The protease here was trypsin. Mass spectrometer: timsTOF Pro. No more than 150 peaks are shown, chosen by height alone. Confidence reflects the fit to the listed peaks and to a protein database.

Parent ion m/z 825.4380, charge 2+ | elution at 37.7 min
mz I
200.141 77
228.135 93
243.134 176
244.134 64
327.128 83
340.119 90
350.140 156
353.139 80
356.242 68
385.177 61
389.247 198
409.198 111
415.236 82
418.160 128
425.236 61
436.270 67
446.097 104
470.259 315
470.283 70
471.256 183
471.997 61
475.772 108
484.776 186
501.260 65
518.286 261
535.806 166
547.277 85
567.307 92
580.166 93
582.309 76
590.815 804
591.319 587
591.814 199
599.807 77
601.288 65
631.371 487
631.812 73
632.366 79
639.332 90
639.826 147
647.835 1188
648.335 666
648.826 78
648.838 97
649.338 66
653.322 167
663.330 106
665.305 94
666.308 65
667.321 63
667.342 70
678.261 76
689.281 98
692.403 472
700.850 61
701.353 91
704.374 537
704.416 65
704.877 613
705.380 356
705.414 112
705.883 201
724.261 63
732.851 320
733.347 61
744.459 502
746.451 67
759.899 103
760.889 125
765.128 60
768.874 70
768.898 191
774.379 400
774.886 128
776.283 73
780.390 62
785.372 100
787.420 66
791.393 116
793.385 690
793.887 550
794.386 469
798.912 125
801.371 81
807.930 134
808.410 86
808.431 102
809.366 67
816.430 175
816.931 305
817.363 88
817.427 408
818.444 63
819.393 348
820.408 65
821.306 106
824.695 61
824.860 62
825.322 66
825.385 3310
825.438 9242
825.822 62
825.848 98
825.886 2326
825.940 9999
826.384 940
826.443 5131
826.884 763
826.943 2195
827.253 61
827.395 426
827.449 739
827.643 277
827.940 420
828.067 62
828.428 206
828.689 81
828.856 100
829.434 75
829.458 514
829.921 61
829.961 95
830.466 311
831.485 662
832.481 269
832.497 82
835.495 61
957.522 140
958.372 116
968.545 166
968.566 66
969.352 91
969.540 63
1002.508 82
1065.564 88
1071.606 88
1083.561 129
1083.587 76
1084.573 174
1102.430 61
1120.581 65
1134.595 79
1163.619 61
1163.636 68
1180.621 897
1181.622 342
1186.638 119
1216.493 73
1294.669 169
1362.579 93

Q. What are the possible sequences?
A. LEINPDHSIIETLR
Assignment confidence: confident, 99%

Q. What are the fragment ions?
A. {"228.135": "int IN", "243.134": "b2", "327.128": "int NPD", "340.119": "int DHS", "350.140": "int PDH", "389.247": "y3", "470.259": "b4", "475.772": "y8-H2O 2+", "484.776": "y8 2+", "501.260": "y4-NH3", "518.286": "y4", "567.307": "b5", "590.815": "y10 2+", "591.319": "y10 2+ isotope", "631.371": "y5", "647.835": "y11 2+", "648.335": "y11 2+ isotope", "648.838": "y11 2+ 2nd isotope", "649.338": "y11 2+ 3rd isotope", "665.305": "b6-NH3", "666.308": "b6-NH3 isotope", "704.374": "y12 2+", "704.877": "y12 2+ isotope", "705.380": "y12 2+ 2nd isotope", "705.883": "y12 2+ 3rd isotope", "744.459": "y6", "759.899": "y13-H2O 2+", "768.898": "y13 2+", "791.393": "a7", "816.430": "parent-H2O 2+", "816.931": "parent-NH3 2+", "817.427": "parent-NH3 2+ isotope", "819.393": "b7", "825.438": "parent 2+", "831.485": "y7", "832.481": "y7 isotope", "968.545": "y8", "969.540": "y8 isotope", "1065.564": "y9-H2O", "1083.561": "y9", "1084.573": "y9 isotope", "1180.621": "y10", "1181.622": "y10 isotope", "1294.669": "y11"}

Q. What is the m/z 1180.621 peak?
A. Ion y10 is the peak at m/z 1180.621: the last 10 residues (PDHSIIETLR), charge 1+.

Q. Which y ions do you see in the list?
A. y3, y4, y5, y6, y7, y8, y9, y10, y11, y12 and y13.

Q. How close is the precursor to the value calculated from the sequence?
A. From the calculated m/z, 825.4465, an error of -10.3 ppm follows.